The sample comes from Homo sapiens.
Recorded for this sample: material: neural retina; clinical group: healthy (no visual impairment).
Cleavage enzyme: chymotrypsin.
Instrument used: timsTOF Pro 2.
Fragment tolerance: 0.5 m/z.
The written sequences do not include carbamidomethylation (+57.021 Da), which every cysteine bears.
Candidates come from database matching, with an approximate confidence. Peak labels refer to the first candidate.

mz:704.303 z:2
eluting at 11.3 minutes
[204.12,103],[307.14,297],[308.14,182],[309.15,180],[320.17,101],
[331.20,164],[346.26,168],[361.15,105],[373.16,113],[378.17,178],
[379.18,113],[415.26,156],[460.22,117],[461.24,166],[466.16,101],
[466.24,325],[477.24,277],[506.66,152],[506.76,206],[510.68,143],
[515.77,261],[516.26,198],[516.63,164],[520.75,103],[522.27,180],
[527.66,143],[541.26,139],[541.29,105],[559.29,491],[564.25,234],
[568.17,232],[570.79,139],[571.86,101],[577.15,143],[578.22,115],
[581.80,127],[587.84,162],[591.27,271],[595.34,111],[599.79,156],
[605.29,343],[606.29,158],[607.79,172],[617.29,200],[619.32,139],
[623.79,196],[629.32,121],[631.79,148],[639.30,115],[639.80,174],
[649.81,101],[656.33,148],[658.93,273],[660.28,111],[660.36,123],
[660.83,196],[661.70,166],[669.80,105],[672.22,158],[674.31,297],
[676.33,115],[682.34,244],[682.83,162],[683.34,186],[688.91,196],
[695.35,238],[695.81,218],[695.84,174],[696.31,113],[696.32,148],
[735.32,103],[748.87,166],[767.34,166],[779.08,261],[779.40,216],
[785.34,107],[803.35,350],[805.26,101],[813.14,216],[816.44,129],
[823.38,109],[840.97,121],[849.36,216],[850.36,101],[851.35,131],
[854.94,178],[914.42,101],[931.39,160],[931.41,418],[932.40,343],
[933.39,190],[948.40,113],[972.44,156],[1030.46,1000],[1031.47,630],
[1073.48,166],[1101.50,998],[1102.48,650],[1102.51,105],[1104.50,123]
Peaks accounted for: 307.14 = y2 | 331.20 = b3 | 361.15 = y3-NH3 | 378.17 = y3 | 460.22 = b4 | 466.24 = b8++ | 477.24 = y4 | 541.26 = b5-H2O | 559.29 = b5 | 605.29 = y5 | 606.29 = y5 isotope | 656.33 = b6-H2O | 674.31 = b6 | 695.35 = precursor-H2O++ | 785.34 = b7-H2O | 803.35 = b7 | 849.36 = y7 | 850.36 = y7 isotope | 914.42 = b8-NH3 | 931.41 = b8 | 948.40 = y8 | 1030.46 = b9 | 1031.47 = b9 isotope | 1101.50 = b10 | 1102.48 = b10 isotope
Peptide call: KSDEVDEQVACQ (99%)
Formula: C55H90N16O25S
Monoisotopic mass: 1406.5984 Da
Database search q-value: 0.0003
Protein's organism: Homo sapiens
Residues the ladder does not order: K1-D3, C11-Q12